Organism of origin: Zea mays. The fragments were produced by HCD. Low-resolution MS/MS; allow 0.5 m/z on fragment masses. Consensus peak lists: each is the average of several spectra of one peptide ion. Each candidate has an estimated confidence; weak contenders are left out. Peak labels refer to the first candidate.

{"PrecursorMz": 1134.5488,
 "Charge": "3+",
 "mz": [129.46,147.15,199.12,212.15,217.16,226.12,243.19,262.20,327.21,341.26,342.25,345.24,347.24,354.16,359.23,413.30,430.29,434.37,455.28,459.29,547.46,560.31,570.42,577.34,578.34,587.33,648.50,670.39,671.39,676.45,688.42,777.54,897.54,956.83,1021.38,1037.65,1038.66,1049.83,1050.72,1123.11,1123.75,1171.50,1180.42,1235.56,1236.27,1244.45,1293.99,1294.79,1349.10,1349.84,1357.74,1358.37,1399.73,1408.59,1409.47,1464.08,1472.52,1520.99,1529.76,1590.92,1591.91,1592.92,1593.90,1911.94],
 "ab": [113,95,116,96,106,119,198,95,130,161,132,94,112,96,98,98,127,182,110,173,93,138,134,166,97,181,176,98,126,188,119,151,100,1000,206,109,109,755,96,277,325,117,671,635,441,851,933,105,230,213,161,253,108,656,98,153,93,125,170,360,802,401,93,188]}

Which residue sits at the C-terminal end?
Lysine, K.

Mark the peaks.
147.15 -> y1, 199.12 -> b2-H2O, 217.16 -> b2, 243.19 -> y2-NH3, 327.21 -> b3-H2O, 345.24 -> b3, 347.24 -> y3, 434.37 -> y4, 459.29 -> b4, 547.46 -> y5, 587.33 -> b5, 648.50 -> y6, 670.39 -> b6-H2O, 671.39 -> b6-NH3, 688.42 -> b6, 777.54 -> y7, 897.54 -> b8-H2O, 956.83 -> y16 2+, 1021.38 -> y17 2+, 1049.83 -> y18 2+, 1123.11 -> y19 2+, 1180.42 -> y20 2+, 1244.45 -> y21 2+, 1293.99 -> y22 2+, 1357.74 -> y23 2+, 1408.59 -> y24 2+, 1472.52 -> y25 2+, 1520.99 -> y13 or y26-NH3 2+, 1911.94 -> y16

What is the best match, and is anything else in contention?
{"DTQNQTQVQNFGEPFFMVIREDETLSSIK": "99%"}

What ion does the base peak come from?
m/z 956.83 is labelled y16 2+, which refers to the last 16 residues (PFFMVIREDETLSSIK), charge 2+.

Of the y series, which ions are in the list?
y1, y3, y4, y5, y6, y7, y16, y17, y18, y19, y20, y21, y22, y23, y24 and y25.

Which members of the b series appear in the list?
b2, b3, b4, b5 and b6.

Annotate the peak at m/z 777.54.
What appears at m/z 777.54 is y7, namely the last 7 residues (ETLSSIK), charge 1+.